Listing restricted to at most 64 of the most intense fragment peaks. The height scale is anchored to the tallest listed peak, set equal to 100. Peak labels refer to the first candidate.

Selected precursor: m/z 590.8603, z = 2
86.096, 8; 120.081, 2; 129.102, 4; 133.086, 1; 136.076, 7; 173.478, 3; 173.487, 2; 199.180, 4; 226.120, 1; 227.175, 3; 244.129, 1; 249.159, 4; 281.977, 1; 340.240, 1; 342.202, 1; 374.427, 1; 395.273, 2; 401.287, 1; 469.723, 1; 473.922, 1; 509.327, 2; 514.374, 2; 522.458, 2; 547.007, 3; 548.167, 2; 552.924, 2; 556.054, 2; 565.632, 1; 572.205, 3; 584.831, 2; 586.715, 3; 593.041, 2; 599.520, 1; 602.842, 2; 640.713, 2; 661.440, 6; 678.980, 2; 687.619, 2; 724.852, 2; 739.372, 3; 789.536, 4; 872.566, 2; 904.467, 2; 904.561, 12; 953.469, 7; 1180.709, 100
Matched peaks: 86.10 -> imm L/I; 120.08 -> imm F; 136.08 -> imm Y; 227.18 -> y2-H2O; 249.16 -> a2; 395.27 -> y6²⁺; 401.29 -> y3; 509.33 -> y8²⁺; 514.37 -> y4; 661.44 -> y5; 789.54 -> y6; 904.56 -> y7; 1180.71 -> prec
Leading candidate: YLDKFIRLL - confident, 99%
Mods: none
Formula: C58H93N13O13
Precursor mass error: +3.8 ppm
Cleavages seen: 6 of 8
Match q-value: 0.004
Source protein: Guanine nucleotide-binding protein-like 3-like protein (GNL3L, Q9NVN8)
Protein positions: 294-302
Protein's organism: Homo sapiens
Neutral mass: 1179.706 Da
Stretches of unproven order: R7-L9

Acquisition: Taxonomy: Homo sapiens. Sample conditions: run type: fraction series; strain: SK-N-MC expressing HLA-A*02:01; material: cells; health: Ewing sarcoma; treatment: untreated; extract: HLA class I peptides (bb7.2 immunoprecipitation); fraction: 9. The experiment did not involve protease digestion of the sample. Measurements were performed with Orbitrap Fusion as the instrument.